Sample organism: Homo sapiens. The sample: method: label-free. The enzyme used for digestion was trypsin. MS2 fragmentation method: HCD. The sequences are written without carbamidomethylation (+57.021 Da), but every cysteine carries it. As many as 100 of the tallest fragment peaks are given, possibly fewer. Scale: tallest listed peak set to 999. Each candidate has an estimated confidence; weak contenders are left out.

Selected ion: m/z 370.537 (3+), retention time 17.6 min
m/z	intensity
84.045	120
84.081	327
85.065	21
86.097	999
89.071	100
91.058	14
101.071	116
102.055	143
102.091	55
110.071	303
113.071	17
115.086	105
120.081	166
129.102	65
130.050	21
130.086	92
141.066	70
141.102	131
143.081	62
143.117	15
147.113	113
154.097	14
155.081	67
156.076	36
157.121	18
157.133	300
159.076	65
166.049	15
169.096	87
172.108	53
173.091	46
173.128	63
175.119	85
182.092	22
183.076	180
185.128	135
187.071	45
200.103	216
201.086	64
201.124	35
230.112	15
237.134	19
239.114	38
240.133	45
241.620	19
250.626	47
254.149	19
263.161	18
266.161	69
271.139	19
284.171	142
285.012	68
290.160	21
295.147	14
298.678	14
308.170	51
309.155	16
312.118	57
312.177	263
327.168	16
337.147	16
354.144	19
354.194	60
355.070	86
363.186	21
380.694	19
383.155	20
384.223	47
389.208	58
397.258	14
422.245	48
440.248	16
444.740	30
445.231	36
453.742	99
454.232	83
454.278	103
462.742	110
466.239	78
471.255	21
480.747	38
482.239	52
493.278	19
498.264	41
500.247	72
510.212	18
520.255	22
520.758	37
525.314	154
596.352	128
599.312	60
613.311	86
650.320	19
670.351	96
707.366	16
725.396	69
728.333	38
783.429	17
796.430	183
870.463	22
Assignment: LAQ(+0.98)AEAAGLHK
P(correct): 70%
Also possible: LAQAEAAGLHK with an M+1 precursor - 30%
A deamidated peptide is hard to tell from a heavier isotope of the unmodified one.
Source protein: DNA topoisomerase 2-beta (TOP2B, Q02880) | Position in protein: 998-1008 | Observed mass: 1108.589 Da
Annotated peaks (best match):
147.113,y1
284.171,y2
397.258,y3
454.278,y4
525.314,y5
263.161,y5++
596.352,y6
298.678,y6++
725.396,y7
796.430,y8
185.128,b2
482.239,b10++
129.102,y1-H2O
130.086,y1-NH3
266.161,y2-H2O
354.194,y7-H2O++
454.232,y9-H2O++
157.133,a2
200.103,int. AAG
308.170,int. GLH
84.045,Imm-E-H2O
84.081,Imm-K-NH3
86.097,Imm-L/I
102.055,Imm-E
110.071,Imm-H